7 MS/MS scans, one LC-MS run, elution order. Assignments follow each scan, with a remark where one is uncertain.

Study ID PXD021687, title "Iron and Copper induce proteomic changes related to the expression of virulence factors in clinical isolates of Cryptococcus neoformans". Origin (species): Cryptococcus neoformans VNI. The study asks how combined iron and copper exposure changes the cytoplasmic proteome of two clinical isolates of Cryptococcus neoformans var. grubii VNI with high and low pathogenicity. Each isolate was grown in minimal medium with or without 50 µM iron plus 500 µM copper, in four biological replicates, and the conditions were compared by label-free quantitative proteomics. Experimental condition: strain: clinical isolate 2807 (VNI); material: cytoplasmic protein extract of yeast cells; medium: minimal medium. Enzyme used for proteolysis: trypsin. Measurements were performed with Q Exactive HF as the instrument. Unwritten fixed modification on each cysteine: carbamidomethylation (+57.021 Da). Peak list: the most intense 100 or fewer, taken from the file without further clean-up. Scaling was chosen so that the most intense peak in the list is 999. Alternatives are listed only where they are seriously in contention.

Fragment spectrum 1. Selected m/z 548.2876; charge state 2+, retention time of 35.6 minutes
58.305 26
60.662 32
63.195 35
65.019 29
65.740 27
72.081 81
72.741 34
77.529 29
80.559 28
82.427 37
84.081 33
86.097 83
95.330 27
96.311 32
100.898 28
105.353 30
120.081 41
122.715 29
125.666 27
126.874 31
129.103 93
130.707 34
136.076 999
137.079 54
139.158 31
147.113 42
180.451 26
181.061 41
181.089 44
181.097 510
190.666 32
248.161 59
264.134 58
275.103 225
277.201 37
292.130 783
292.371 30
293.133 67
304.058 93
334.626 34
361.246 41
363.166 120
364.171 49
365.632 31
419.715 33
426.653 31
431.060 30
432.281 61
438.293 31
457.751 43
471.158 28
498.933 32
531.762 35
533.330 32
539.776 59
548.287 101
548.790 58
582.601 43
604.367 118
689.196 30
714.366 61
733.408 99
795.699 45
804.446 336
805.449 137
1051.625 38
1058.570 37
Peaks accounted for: y1 +K (147.113), y2 +T (248.161), y3 +L (361.246), y4 +A (432.281), y5 +T (533.330), y6 +A (604.367), y7 +E (733.408), y8 +A (804.446), b2 +YQ (292.130), b3 +A (363.166), y1-H2O (129.103), y9-H2O^2 (457.751), b2-NH3 (275.103), a2 (264.134), p-NH3^2 (539.776), p^2 (548.287), immonium K-NH3 (84.081), immonium L/I (86.097), immonium Y (136.076), immonium Y M+1 (137.079), b2 M+1 (293.133), b3 M+1 (364.171), p^2 M+1 (548.790), y8 M+1 (805.449)
Call: YQAEATALTK
Reliability: 99%
PTMs: none
Mass error: -0.1 ppm
Organism: Cryptococcus neoformans

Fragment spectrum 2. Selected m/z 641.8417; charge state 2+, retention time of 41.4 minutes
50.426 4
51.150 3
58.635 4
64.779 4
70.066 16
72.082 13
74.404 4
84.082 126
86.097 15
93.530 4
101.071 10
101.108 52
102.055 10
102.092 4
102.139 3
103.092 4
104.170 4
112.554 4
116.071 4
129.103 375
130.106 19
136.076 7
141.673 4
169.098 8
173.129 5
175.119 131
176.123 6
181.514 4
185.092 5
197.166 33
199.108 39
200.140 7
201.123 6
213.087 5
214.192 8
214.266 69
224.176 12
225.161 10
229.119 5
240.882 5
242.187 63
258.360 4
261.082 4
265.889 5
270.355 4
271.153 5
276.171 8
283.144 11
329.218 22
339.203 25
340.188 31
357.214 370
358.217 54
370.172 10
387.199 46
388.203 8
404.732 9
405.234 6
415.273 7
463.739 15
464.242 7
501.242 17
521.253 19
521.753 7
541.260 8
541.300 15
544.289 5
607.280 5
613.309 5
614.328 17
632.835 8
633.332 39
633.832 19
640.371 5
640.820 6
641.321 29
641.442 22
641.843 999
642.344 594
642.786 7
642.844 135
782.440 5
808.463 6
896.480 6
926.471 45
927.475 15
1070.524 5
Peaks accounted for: y1 +R (175.119), y3 +PD (387.199), y4 +N (501.242), y5 +L (614.328), y8 +PSQ (926.471), y8^2 (463.739), y9^2 +D (521.253), b2 +KI (242.187), b3 +D (357.214), b5 +PS (541.300), b5^2 (271.153), b7 +QL (782.440), b8 +N (896.480), y3-NH3 (370.172), b2-H2O (224.176), b2-NH3 (225.161), b3-H2O (339.203), b3-NH3 (340.188), a1 (101.108), a2 (214.192), a3 (329.218), p-H2O^2 (632.835), p-NH3^2 (633.332), p^2 (641.843), int. PS (185.092), int. ID-CO (201.123), int. DP (213.087), int. ID (229.119), immonium P (70.066), immonium K-NH3 (84.082), immonium L/I (86.097), immonium Q (101.071), y1 M+1 (176.123), b3 M+1 (358.217), y3 M+1 (388.203), y8^2 M+1 (464.242), y9^2 M+1 (521.753), p-NH3^2 M+1 (633.832), p^2 M+1 (642.344), p^2 M+2 (642.844), y8 M+1 (927.475)
Call: KIDPSQLNPDR
Reliability: 99%
PTMs: none
Mass error: +0.9 ppm
Organism: Cryptococcus neoformans

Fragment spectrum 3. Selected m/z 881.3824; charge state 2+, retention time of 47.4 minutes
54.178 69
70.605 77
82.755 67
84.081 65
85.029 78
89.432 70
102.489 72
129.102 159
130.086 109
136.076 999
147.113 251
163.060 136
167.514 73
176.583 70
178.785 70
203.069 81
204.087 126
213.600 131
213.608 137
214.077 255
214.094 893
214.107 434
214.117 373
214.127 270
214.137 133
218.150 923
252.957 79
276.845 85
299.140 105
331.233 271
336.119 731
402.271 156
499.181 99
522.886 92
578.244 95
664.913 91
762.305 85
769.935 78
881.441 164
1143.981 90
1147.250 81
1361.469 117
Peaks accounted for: y1 +K (147.113), y2 +A (218.150), y3 +I (331.233), y4 +A (402.271), b3 +GDY (336.119), b4 +Y (499.181), y1-H2O (129.102), y1-NH3 (130.086), immonium K-NH3 (84.081), immonium Y (136.076)
Call: GDYYNSNDSTDQAIAK
Reliability: 90%
PTMs: none
Mass error: +0.7 ppm
Organism: Cryptococcus neoformans

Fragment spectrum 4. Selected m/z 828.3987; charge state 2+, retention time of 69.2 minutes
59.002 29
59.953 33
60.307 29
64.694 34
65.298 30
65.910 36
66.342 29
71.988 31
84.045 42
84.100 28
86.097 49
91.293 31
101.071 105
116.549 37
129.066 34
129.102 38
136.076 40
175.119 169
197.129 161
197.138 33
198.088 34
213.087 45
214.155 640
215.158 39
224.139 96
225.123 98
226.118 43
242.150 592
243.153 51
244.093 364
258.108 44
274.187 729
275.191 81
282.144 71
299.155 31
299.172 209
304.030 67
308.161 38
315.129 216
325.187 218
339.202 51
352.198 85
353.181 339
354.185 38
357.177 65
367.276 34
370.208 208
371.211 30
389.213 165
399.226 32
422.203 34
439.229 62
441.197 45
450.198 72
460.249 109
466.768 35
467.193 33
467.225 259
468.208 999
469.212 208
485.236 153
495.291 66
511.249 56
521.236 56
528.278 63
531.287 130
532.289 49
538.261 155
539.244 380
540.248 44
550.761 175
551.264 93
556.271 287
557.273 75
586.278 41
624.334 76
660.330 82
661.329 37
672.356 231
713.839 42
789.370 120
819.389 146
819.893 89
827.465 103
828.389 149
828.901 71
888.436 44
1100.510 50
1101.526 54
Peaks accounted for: y1 +R (175.119), y2 +V (274.187), y3 +D (389.213), y4 +A (460.249), y5 +A (531.287), y6 +E (660.330), y7 +E (789.370), y8 +V (888.436), y10 +PD (1100.510), y10^2 (550.761), y11^2 +A (586.278), b2 +QL (242.150), b3 +G (299.172), b4 +A (370.208), b5 +D (485.236), b6 +A (556.271), b2-H2O (224.139), b2-NH3 (225.123), b3-NH3 (282.144), b4-H2O (352.198), b4-NH3 (353.181), b5-H2O (467.225), b5-NH3 (468.208), b6-H2O (538.261), b6-NH3 (539.244), a1 (101.071), a2 (214.155), a6 (528.278), p-H2O^2 (819.389), int. GA (129.066), int. PD (213.087), int. GAD (244.093), int. ADA (258.108), int. GADA (315.129), int. LGAD (357.177), int. PDVE (441.197), immonium E-H2O (84.045), immonium L/I (86.097), a2 M+1 (215.158), b2 M+1 (243.153), y2 M+1 (275.191), b4-NH3 M+1 (354.185), b4 M+1 (371.211), b5-NH3 M+1 (469.212), y5 M+1 (532.289), b6-NH3 M+1 (540.248), y10^2 M+1 (551.264), b6 M+1 (557.273), y6 M+1 (661.329), p-H2O^2 M+1 (819.893)
Call: QLGADAPDVEEAADVR
Reliability: 99%
PTMs: none
Mass error: +1.8 ppm
Organism: Cryptococcus neoformans

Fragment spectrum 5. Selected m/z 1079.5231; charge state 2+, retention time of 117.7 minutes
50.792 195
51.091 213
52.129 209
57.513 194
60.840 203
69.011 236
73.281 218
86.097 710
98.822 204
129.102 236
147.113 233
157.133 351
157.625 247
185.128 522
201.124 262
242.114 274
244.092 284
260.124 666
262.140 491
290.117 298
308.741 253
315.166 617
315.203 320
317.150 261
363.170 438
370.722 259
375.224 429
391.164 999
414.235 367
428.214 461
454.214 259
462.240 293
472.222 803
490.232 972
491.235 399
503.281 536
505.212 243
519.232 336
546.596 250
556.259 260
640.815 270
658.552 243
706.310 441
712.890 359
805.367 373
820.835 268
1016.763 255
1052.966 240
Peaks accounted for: y1 +K (147.113), y2 +D (262.140), y3 +L (375.224), y5 +GA (503.281), b3 +TTG (260.124), b4 +M (391.164), b5 +V (490.232), b7 +TD (706.310), b8 +V (805.367), y1-H2O (129.102), b3-H2O (242.114), b5-H2O (472.222), a4 (363.170), a5 (462.240), int. AL-CO (157.133), int. AL (185.128), int. VT (201.124), int. TGM (290.117), immonium L/I (86.097), b5 M+1 (491.235)
Call: TTGMVTDVFPLSDYQGALDK
Reliability: 90%
PTMs: none
Mass error: +0.8 ppm
Organism: Cryptococcus neoformans

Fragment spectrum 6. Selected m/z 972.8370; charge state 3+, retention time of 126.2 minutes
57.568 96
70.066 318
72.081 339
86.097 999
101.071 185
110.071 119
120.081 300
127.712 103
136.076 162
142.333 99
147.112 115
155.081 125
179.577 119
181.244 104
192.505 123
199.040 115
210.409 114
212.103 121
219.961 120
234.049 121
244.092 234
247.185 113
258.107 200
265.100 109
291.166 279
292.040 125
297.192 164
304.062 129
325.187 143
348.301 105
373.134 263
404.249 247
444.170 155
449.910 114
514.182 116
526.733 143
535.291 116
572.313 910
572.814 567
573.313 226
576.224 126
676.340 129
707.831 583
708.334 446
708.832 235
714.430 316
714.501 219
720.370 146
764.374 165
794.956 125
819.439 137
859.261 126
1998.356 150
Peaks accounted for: y1 +K (147.112), y3 +SG (291.166), y4 +L (404.249), y5 +M (535.291), y7 +NA (720.370), y8 +V (819.439), y12^2 (572.313), b13^2 (707.831), b14^2 +I (764.374), int. PG (155.081), int. PGG (212.103), int. DQ (244.092), int. QE (258.107), int. PGGI (325.187), int. DQE (373.134), int. ADQE (444.170), immonium P (70.066), immonium V (72.081), immonium L/I (86.097), immonium Q (101.071), immonium H (110.071), immonium F (120.081), immonium Y (136.076), y12^2 M+1 (572.814), y12^2 M+2 (573.313), b13^2 M+1 (708.334), b13^2 M+2 (708.832)
Call: AIVHSYQATADQEIFVPGGIVNAMLSGK
Reliability: 90%
PTMs: none
Mass error: +1.4 ppm
Organism: Cryptococcus neoformans

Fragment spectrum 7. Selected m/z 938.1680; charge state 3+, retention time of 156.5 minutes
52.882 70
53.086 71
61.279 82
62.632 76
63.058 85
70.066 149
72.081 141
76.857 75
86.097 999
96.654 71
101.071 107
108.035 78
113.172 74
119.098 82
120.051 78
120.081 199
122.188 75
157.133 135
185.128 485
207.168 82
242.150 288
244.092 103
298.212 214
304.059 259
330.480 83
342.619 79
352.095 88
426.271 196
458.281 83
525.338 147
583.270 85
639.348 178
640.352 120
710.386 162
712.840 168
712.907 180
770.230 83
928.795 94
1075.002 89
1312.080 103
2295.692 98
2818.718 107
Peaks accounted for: b2 +AL (185.128), b3 +I (298.212), b4 +Q (426.271), b5 +V (525.338), a2 (157.133), int. IQ (242.150), immonium P (70.066), immonium V (72.081), immonium L/I (86.097), immonium Q (101.071)
Call: ALIQVATIDYEAHNLQGNPVIEYLK
Reliability: 60%